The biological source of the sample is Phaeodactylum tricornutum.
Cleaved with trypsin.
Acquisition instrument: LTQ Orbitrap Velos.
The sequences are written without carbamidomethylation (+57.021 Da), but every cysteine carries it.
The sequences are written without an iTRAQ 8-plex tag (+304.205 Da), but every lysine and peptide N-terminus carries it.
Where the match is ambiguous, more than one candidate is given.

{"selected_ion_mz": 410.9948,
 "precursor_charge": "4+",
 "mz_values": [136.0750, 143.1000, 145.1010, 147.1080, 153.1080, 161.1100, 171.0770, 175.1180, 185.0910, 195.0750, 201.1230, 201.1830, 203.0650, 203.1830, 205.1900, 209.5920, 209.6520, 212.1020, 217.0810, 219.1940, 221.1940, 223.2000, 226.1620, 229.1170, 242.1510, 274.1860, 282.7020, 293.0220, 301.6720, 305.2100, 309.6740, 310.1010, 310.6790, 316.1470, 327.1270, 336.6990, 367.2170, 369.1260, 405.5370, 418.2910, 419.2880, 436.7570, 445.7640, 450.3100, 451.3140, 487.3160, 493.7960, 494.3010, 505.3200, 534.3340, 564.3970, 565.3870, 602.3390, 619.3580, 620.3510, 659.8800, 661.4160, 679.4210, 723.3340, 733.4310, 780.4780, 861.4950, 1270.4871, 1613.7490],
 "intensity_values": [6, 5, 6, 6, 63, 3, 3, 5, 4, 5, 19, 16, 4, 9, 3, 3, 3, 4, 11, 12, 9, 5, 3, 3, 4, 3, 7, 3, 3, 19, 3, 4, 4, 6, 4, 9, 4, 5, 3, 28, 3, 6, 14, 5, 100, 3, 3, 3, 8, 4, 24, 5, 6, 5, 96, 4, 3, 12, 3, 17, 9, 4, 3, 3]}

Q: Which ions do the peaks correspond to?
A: {"y1": 451.31, "y1²⁺": 226.16, "y2": 564.40, "y2²⁺": 282.70, "y3": 679.42, "y4": 780.48, "b1": 418.29, "b2": 505.32, "b3": 620.35, "b4": 733.43, "b5": 861.50, "y2-NH3²⁺": 274.19, "y3-H2O": 661.42, "y5-H2O²⁺": 445.76, "b2-H2O": 487.32, "b3-H2O": 602.34, "internal DI-CO": 201.12, "internal SD": 203.07, "internal TD": 217.08, "internal DI": 229.12, "internal SDI": 316.15, "whole tag": 305.21}

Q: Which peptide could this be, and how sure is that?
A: LSDIQTDLK (confidence 99%)

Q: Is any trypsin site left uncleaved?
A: Count: 0.